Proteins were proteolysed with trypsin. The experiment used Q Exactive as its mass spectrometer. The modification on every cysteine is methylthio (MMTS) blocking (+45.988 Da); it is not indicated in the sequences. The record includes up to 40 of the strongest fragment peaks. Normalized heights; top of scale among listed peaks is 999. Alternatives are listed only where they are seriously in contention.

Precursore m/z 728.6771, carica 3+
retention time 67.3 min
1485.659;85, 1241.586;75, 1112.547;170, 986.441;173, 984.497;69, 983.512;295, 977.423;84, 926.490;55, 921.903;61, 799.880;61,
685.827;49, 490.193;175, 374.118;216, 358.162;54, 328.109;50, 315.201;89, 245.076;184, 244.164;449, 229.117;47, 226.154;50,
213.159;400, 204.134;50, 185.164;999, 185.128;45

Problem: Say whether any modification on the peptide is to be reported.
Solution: No, nothing to report.

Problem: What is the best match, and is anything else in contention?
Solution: LVEDEIDEEEGPQKEEAPK (99%)

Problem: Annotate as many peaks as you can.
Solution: {"185.164": "a2+", "213.159": "b2+", "226.154": "y2-H2O+", "229.117": "int. VE", "244.164": "y2+", "245.076": "int. ED", "315.201": "y3+", "358.162": "int. DEI", "374.118": "int. EDE", "685.827": "y12++", "799.880": "y14++", "921.903": "y16++", "926.490": "y8+", "977.423": "y17-H2O++", "983.512": "y9+", "986.441": "y17++", "1112.547": "y10+", "1241.586": "y11+", "1485.659": "y13+"}